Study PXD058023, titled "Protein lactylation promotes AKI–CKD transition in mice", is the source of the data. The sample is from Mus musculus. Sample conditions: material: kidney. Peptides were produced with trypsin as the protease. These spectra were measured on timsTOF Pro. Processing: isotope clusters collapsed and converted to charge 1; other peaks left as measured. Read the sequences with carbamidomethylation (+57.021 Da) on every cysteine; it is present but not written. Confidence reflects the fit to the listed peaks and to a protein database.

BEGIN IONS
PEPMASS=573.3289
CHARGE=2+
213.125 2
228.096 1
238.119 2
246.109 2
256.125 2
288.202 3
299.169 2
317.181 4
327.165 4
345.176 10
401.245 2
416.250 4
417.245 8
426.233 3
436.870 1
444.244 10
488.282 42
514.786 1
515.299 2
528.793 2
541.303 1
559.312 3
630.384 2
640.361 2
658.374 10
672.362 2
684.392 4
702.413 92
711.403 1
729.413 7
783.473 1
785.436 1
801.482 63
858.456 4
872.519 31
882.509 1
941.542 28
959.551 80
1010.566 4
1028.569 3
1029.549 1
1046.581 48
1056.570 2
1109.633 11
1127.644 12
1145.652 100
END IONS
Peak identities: 288.202 is y2 +LR, 417.245 is y3 +E, 488.282 is y4 +A, 702.413 is y5 +K[hydroxyisobutyryl], 801.482 is y6 +V, 401.245 is y6^2, 872.519 is y7 +A, 959.551 is y8 +S, 1046.581 is y9 +S, 345.176 is b4, 444.244 is b5 +V, 658.374 is b6 +K[hydroxyisobutyryl], 729.413 is b7 +A, 858.456 is b8 +E, 783.473 is y6-18, 941.542 is y8-18, 1028.569 is y9-18, 1029.549 is y9-17, 514.786 is y9-18^2, 256.125 is b3-18, 327.165 is b4-18, 426.233 is b5-18, 640.361 is b6-18, 711.403 is b7-18, 317.181 is a4, 416.250 is a5, 630.384 is a6, 1145.652 is precursor, 228.096 is internal SSA-18, 246.109 is internal SSA
Sequence: VSSAVK[hydroxyisobutyryl]AELR [probable]
Formula: C49H88N14O17
Calculated mass: 1144.6452 Da
Precursor error: -1.7 ppm
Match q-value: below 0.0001
Order not fixed by the main ion series: L9-R10